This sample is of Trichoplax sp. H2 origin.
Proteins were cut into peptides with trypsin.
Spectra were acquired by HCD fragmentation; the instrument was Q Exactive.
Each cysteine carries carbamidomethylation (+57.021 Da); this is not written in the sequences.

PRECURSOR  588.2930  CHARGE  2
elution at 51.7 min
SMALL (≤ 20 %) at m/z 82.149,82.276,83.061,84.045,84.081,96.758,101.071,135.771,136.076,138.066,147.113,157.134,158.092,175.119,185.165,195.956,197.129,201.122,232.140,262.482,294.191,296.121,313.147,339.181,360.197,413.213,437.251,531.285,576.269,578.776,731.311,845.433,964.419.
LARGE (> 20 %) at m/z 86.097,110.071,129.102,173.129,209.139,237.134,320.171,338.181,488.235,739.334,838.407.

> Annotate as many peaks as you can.
y1 175.119
y3 360.197
y5 576.269
y6 739.334
y7 838.407
y8++ 488.235
b2 201.122
b3 338.181
b4 437.251
y1-NH3 158.092
b3-H2O 320.171
a2 173.129
internal HV-CO 209.139
internal HV 237.134
immonium E-H2O 84.045
immonium L/I 86.097
immonium H 110.071
immonium Y 136.076

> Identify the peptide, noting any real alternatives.
SLHVYSEANR
Probability: 0.99

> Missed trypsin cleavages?
No missed sites.